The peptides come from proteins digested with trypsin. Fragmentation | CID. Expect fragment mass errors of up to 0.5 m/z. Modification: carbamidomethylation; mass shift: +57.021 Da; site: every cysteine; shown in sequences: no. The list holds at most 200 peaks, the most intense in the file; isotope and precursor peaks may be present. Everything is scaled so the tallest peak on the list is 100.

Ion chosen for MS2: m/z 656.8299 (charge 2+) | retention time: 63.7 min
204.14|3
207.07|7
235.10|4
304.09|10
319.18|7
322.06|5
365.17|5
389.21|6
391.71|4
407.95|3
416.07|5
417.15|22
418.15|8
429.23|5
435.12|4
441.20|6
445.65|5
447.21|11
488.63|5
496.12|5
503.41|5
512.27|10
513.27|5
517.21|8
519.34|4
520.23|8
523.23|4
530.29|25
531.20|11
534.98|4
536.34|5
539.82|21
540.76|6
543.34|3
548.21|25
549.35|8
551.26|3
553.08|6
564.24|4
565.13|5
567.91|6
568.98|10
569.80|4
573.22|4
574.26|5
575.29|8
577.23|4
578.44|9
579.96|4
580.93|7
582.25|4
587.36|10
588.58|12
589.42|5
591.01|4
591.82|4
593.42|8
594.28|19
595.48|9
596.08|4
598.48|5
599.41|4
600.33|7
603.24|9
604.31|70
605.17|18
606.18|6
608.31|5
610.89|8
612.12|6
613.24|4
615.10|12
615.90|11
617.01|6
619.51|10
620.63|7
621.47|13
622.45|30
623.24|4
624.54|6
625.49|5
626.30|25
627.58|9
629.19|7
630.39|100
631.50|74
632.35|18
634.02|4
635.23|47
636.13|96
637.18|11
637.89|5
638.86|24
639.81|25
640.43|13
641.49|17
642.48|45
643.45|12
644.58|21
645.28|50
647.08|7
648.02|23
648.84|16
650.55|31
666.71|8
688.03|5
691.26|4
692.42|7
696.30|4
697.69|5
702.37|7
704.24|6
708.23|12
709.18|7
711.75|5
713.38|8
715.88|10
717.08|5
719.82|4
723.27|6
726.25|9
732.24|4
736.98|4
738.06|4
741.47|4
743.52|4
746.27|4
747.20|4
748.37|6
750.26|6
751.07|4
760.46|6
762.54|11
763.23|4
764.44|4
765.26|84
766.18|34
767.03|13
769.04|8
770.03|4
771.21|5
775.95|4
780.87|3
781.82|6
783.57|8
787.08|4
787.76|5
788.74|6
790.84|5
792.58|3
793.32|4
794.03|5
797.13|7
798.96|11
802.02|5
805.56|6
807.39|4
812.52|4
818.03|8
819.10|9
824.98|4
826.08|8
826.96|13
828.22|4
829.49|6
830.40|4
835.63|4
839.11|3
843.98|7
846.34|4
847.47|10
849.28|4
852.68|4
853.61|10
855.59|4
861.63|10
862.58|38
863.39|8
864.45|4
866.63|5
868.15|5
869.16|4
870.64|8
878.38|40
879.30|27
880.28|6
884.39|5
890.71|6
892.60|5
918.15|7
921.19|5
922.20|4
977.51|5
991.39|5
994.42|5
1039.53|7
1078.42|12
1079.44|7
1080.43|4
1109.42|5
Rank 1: SFSILGNFQDGK
Match confidence: 98%
Modified residues: none
Formula: C59H89N15O19
Calculated monoisotopic mass: 1311.6459 Da
Cleavages seen: 9 of 11
Stretches of unproven order: S1-F2, G11-K12
Annotated peaks: y7 = 765.26, y8 = 878.38, y7 M+1 = 766.18, y8 M+1 = 879.30, b5 = 548.21, b5-H2O = 530.29, prec-H2O 2+ = 648.02, b4-H2O = 417.15, y10 2+ = 539.82, y5 = 594.28, y10 = 1078.42, y6 = 708.23, b5-H2O M+1 = 531.20, y4 = 447.21, b3-H2O = 304.09, b6-H2O = 587.36, a5 = 520.23, b5 M+1 = 549.35, b4-H2O M+1 = 418.15, y10 M+1 = 1079.44, y3 = 319.18, a2 = 207.07, b10 = 1109.42, b9 = 994.42, b3 = 322.06, b4 = 435.12, b2 = 235.10, y2 = 204.14